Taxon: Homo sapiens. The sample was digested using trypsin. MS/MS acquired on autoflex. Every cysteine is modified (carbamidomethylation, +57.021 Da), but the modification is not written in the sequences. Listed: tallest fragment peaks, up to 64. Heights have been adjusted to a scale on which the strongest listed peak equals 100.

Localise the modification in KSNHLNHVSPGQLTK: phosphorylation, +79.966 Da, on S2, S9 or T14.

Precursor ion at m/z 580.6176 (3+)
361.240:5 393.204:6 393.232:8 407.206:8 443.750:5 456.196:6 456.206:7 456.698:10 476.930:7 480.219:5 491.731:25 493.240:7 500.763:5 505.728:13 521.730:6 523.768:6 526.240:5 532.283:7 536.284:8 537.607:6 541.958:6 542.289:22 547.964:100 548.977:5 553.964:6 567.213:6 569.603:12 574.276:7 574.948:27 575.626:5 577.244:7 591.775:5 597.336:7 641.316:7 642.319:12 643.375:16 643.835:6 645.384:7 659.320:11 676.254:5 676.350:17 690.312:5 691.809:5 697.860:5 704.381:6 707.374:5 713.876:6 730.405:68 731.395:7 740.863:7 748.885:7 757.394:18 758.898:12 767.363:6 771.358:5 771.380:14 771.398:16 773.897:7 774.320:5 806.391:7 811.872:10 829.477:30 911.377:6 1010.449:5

The modification is assigned to S2: KS(+79.97)NHLNHVSPGQLTK. A fit to b8++ at 505.728, y7 at 730.405 and y8 at 829.477 is obtained with S2 and not with S9. S2, not T14, is consistent with y6 at 643.375, y7 at 730.405 and y8 at 829.477.

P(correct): 99%
Matched peaks: 547.964 -> p-H3PO4+++, 730.405 -> y7, 829.477 -> y8, 574.948 -> p-NH3+++, 757.394 -> y14-H3PO4++, 676.350 -> b6-H3PO4, 643.375 -> y6, 505.728 -> b8++, 407.206 -> b7-H3PO4++, 597.336 -> y11++, 641.316 -> b12-H3PO4++, 806.391 -> y14++, 532.283 -> y10-NH3++, 456.196 -> b7++, 713.876 -> y13-H2O++, 911.377 -> b7, 774.320 -> b6, 690.312 -> b12++, 697.860 -> b13-H3PO4++, 361.240 -> y3, 1010.449 -> b8